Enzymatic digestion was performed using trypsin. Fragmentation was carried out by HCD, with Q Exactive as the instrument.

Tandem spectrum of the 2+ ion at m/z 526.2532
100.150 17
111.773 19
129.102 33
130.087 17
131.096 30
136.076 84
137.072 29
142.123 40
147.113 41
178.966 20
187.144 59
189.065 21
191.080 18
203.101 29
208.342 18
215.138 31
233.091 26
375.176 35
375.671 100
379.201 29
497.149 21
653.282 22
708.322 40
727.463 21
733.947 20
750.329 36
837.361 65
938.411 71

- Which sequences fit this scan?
    ITEEEATMK (prob. 99%)

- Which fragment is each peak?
  129.102 [y1-H2O+] | 130.087 [y1-NH3+] | 147.113 [y1+] | 187.144 [a2+] | 215.138 [b2+] | 379.201 [y3+] | 708.322 [y6+] | 837.361 [y7+] | 938.411 [y8+]